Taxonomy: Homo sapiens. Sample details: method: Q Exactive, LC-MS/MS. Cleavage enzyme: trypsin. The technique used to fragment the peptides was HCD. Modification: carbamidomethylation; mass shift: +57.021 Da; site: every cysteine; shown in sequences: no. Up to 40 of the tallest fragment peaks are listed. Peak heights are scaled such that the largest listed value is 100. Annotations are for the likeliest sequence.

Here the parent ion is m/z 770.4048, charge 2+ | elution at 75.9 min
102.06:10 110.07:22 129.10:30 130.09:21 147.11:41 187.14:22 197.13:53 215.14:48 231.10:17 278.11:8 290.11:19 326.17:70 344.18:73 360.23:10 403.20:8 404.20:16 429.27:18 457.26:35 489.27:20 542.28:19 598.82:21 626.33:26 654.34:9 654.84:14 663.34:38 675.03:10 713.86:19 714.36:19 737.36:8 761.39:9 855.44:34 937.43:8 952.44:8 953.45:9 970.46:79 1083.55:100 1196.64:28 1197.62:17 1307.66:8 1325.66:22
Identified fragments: Imm-E (102.06), Imm-H (110.07), y1-H2O (129.10), y1-NH3 (130.09), y1 (147.11), a2 (187.14), b2-H2O (197.13), b2 (215.14), int. TE (231.10), b3-H2O (326.17), b3 (344.18), y3 (360.23), a4 (429.27), b4 (457.26), y4 (489.27), y9++ (542.28), y10++ (598.82), y5 (626.33), y11++ (663.34), y12++ (713.86), y12++ iso1 (714.36), y6-NH3 (737.36), y7 (855.44), y8-H2O (952.44), y8 (970.46), y9 (1083.55), y10 (1196.64), y11-H2O (1307.66), y11 (1325.66)
Likeliest peptide: LTEIIN(deam)TQHENVK 98%
Chemical formula: C66H110N18O24
Theoretical neutral mass: 1538.7940 Da
Precursor error: +0.7 ppm
Matched intensity: 88%
Protein: Glycerol-3-phosphate dehydrogenase [NAD(+)], cytoplasmic (GPD1, P21695)
Observed mass: 1538.795 Da
Order taken from the database: T7-Q8, N11-V12